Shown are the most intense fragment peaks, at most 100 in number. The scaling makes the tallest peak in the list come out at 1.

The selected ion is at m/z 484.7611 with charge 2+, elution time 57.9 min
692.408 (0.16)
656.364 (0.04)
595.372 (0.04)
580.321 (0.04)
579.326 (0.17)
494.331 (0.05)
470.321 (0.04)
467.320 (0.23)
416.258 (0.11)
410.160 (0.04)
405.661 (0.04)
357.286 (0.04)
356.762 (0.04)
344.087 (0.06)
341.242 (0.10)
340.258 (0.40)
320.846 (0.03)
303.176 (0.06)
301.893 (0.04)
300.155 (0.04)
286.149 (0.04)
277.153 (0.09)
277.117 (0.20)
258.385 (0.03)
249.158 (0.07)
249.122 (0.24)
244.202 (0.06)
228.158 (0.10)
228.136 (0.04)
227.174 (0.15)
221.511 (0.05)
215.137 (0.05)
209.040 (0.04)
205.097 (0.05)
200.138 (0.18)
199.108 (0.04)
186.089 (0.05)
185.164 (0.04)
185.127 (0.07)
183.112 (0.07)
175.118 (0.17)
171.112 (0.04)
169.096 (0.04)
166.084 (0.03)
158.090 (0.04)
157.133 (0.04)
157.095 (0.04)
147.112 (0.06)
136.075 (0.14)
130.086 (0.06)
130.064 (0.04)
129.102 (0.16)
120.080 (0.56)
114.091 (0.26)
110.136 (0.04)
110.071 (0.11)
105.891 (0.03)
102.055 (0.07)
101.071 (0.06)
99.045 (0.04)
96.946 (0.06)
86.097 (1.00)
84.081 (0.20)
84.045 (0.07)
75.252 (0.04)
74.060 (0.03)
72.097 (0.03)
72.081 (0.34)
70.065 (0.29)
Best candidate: FELYIAGR [very high]
Modified residues: none | Share of listed intensity explained: 41% | Cleavages seen: 5 of 7 | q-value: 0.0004 | Protein match: Lysine--tRNA ligase (lysU, A0A0K2GCL3) | Residues: 402-409 | Species: Nitrospira moscoviensis
Peak identities:
imm E-H2O	84.05
imm L/I	86.10
imm E	102.06
imm F	120.08
imm Y	136.08
y1-NH3	158.09
y1	175.12
a2	249.12
b2	277.12
y3-NH3	286.15
y3	303.18
y4	416.26
y5	579.33
y6	692.41

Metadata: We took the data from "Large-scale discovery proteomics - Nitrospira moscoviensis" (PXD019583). Taxonomy: Nitrospira moscoviensis. The enzyme used for digestion was trypsin. The instrument in this experiment was Q Exactive.